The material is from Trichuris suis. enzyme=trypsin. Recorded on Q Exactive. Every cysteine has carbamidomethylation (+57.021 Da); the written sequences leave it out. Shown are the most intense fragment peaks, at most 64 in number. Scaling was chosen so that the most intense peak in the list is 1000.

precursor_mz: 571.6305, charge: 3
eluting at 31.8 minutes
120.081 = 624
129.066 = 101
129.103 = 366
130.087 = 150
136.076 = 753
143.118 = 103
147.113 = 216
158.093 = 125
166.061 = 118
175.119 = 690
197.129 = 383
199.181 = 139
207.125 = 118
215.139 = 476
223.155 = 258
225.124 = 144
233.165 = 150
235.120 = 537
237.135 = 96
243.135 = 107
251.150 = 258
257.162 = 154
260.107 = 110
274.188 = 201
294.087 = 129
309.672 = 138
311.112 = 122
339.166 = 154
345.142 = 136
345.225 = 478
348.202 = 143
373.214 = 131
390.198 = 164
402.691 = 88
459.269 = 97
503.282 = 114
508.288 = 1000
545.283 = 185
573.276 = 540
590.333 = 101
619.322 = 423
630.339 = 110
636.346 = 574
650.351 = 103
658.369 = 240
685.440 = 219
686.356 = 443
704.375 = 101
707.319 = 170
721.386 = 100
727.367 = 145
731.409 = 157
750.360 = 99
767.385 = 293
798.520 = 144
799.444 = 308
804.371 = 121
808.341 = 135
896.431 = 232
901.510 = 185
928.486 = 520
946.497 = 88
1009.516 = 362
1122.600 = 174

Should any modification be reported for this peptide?
None to report.

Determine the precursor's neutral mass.
Taking the proton mass 1.00728 off the m/z and then multiplying by 3 gives 1711.870 Da.

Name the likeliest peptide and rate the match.
1. ELNPHIIEMQYAVR: 99%

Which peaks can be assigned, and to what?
[(136.076, "immonium Y"), (158.093, "y1-NH3"), (175.119, "y1"), (207.125, "internal PH-CO"), (215.139, "a2"), (223.155, "internal HI-CO"), (225.124, "b2-H2O"), (235.120, "internal PH"), (243.135, "b2"), (251.150, "internal HI"), (257.162, "y2-NH3"), (260.107, "internal MQ"), (274.188, "y2"), (339.166, "b3-H2O"), (345.225, "y3"), (348.202, "internal PHI"), (508.288, "y4"), (573.276, "b5-H2O"), (590.333, "internal PHIIE"), (619.322, "y5-NH3"), (630.339, "y10^2+"), (636.346, "y5"), (686.356, "b6-H2O"), (704.375, "b6"), (727.367, "y12-NH3^2+"), (750.360, "y6-NH3"), (767.385, "y6"), (799.444, "b7-H2O"), (896.431, "y7"), (928.486, "b8-H2O"), (946.497, "b8"), (1009.516, "y8"), (1122.600, "y9")]

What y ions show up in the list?
y1, y2, y3, y4, y5, y6, y7, y8, y9 and y10.

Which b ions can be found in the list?
b2, b6 and b8.

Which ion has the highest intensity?
Identity of m/z 508.288: y4 - the last 4 residues (YAVR), charge 1+.